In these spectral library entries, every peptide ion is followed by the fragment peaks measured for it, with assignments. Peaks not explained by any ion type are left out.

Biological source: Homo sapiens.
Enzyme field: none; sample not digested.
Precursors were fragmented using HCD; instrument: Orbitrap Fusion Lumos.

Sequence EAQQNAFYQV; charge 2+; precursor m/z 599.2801
118.086 7 y1
120.081 36 imm F
136.076 100 imm Y
228.134 38 y2-H2O
229.118 30 y2-NH3
243.109 6 internal QN
246.145 15 y2
257.125 6 internal QQ
292.129 30 internal YQ
311.136 16 b3-H2O
314.147 6 internal QNA
333.156 7 internal NAF
392.182 11 y3-NH3
439.195 8 b4-H2O
553.235 9 b5-H2O
554.218 6 b5-NH3
571.245 6 b5
624.273 35 b6-H2O
625.259 15 b6-NH3
642.284 24 b6
772.326 14 b7-NH3
789.353 20 b7
Confidence in the match: 0.99